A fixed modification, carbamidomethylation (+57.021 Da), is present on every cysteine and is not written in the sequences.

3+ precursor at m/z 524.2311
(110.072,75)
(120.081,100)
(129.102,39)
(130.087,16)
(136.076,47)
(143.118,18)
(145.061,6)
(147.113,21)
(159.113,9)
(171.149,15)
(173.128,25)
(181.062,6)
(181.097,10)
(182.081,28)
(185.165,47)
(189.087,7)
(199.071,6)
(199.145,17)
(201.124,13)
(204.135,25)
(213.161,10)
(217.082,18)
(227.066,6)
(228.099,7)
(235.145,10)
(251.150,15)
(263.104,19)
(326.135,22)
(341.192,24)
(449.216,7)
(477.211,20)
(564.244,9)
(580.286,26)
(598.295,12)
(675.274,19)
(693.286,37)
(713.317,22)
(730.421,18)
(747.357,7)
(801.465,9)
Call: EDLHSEFDEQHGK
Confidence in the match: very likely
Monoisotopic mass: 1569.6696 Da
Precursor mass error: +1.2 ppm
Organism: Mus musculus
Observed mass: 1569.671 Da
Order not fixed by the main ion series: E1-F7, E9-Q10
Assigned peaks:
(110.072,75) <imm(H)>
(120.081,100) <imm(F)>
(129.102,39) <y1-H2O+>
(130.087,16) <y1-NH3+>
(136.076,47) <?>
(143.118,18) <?>
(145.061,6) <?>
(147.113,21) <y1+>
(159.113,9) <?>
(171.149,15) <?>
(173.128,25) <?>
(181.062,6) <?>
(181.097,10) <?>
(182.081,28) <?>
(185.165,47) <?>
(189.087,7) <?>
(199.071,6) <?>
(199.145,17) <?>
(201.124,13) <?>
(204.135,25) <y2+>
(213.161,10) <?>
(217.082,18) <a2+>
(227.066,6) <b2-H2O+>
(228.099,7) <?>
(235.145,10) <?>
(251.150,15) <internal-LH>
(263.104,19) <internal-FD>
(326.135,22) <?>
(341.192,24) <y3+>
(449.216,7) <?>
(477.211,20) <b4-H2O+>
(564.244,9) <b5-H2O+>
(580.286,26) <y5-H2O+>
(598.295,12) <y5+>
(675.274,19) <b11-H2O++>
(693.286,37) <b6-H2O+>
(713.317,22) <y6+>
(730.421,18) <?>
(747.357,7) <?>
(801.465,9) <?>

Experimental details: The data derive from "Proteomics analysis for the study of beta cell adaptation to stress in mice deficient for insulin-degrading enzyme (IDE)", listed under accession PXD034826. Sampled organism(s): Mus musculus. Sample conditions: strain: NOD; material: pancreatic islets. Proteolysis was carried out with trypsin. Instrument = timsTOF. Peaks come from MaxQuant's processed lists, in which most multiply charged fragments are given as 1+.